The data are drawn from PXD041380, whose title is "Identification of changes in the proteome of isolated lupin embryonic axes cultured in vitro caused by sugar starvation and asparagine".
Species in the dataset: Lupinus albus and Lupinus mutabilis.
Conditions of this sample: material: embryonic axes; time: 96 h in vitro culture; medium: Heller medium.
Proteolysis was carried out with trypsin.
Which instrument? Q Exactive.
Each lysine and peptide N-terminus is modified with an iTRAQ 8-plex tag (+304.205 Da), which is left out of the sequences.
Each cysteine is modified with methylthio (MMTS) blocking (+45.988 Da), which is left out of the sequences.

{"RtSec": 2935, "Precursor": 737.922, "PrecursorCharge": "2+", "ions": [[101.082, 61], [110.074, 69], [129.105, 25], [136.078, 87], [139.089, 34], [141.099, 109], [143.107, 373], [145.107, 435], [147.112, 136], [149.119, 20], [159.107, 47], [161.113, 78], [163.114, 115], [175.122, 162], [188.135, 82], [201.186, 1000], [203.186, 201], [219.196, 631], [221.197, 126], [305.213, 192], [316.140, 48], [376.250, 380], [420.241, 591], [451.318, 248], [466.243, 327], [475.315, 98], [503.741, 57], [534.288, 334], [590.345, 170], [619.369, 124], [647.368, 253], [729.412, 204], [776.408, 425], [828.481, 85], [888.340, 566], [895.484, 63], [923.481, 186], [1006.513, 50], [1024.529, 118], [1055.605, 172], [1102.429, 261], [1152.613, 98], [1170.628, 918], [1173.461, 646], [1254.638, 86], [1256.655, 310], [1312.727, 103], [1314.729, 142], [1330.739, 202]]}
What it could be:
- DNLEFTK (99%)
Elemental formula: C52[13C]14H107N15[15N]2O20; Share of listed intensity explained: 27%; Bonds covered: 6 of 6; Stretches of unproven order: none
Identified fragments: y1 451.318 | y4 828.481 | y6 1055.605 | b1 420.241 | b2 534.288 | b3 647.368 | b4 776.408 | b5 923.481 | b6 1024.529 | b6-H2O 1006.513 | a3 619.369 | a5 895.484 | precursor-NH3++ 729.412 | intact tag 305.213